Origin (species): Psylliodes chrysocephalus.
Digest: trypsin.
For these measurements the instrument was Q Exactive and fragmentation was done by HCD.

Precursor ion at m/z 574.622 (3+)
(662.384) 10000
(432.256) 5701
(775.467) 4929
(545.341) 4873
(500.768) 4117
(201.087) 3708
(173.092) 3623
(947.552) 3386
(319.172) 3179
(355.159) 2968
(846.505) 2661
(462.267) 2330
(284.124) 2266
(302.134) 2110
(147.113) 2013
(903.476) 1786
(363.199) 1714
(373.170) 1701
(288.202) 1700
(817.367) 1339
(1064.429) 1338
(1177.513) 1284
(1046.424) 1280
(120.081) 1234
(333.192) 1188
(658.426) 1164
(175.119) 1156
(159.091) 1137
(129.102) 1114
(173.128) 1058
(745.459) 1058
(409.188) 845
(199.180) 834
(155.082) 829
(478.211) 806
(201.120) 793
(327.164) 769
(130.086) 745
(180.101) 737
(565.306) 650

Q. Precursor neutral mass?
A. It is 1720.844 Da, since (m/z − 1.00728) × 3 gives that value.

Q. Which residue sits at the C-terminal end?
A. Arginine (R)

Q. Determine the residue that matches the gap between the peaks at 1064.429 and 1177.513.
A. A residue mass of 113.084, that of leucine or isoleucine (L/I), matches the observed gap of 113.084.

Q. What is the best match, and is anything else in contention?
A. SIRDETDC(cam)SLIIGSR (prob. 0.99)

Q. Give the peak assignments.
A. 173.128 a2+; 175.119 y1+; 201.120 b2+; 319.172 y3+; 409.188 b7++; 432.256 y4+; 545.341 y5+; 658.426 y6+; 745.459 y7+; 817.367 b7+; 1046.424 b9-H2O+; 1064.429 b9+; 1177.513 b10+
Looks chimeric with: AETAISLVSTR, 2+, precursor 574.32. Ions: 201.087 b2+; 302.134 b3+; 363.199 y3+; 373.170 b4+; 462.267 y4+; 662.384 y6+; 775.467 y7+; 846.505 y8+; 947.552 y9+